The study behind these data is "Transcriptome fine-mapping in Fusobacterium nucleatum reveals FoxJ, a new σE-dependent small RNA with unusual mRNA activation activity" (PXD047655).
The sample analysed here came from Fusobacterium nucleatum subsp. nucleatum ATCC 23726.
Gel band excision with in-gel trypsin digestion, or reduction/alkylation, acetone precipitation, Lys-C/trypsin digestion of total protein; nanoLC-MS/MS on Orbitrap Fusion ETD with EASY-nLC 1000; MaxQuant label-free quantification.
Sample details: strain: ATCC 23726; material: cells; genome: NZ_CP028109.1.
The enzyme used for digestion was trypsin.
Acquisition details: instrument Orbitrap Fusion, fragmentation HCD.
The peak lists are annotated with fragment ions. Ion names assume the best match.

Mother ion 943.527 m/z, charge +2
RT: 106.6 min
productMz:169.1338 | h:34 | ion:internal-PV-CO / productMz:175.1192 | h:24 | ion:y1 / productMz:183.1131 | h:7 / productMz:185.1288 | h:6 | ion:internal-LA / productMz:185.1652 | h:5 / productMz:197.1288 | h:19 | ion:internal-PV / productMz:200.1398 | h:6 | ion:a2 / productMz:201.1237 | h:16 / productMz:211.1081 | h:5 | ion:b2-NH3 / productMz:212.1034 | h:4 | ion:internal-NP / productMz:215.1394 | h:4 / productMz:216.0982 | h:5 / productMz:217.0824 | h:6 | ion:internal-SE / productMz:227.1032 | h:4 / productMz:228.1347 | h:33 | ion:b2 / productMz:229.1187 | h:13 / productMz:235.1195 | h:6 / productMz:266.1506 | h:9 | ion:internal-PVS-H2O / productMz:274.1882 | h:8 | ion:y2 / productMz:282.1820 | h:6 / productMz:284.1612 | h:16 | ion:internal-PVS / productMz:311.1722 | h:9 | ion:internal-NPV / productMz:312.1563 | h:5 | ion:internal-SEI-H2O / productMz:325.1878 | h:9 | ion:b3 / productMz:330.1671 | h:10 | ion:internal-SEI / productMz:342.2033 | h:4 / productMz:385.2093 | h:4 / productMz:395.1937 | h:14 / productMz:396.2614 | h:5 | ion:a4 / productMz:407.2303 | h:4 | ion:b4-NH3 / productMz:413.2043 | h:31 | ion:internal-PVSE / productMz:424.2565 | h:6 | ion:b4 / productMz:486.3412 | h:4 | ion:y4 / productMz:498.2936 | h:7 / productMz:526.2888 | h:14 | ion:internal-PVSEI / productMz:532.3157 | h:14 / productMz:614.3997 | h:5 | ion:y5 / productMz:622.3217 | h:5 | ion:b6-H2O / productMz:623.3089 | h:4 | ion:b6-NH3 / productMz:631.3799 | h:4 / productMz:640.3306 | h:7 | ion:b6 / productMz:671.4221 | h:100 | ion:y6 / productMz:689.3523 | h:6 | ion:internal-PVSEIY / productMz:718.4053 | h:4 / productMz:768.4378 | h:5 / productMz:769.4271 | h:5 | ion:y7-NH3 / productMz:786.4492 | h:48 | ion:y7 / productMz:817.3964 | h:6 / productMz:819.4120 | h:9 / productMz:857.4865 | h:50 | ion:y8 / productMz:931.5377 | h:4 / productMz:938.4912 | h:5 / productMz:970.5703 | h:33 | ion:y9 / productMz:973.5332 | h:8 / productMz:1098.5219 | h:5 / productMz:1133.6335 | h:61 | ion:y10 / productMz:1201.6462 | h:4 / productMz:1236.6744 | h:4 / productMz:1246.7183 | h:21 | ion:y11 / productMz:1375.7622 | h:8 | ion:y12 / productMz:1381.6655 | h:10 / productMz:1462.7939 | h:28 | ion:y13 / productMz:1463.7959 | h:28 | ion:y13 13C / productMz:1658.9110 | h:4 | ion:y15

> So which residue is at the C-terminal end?
R = arginine.

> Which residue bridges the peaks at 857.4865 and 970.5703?
It works out to 113.0838, which fits leucine or isoleucine (L/I) (residue mass 113.0841).

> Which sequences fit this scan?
{"LNPVSEIYLAN[Deamidated]GQLVVR": 0.99}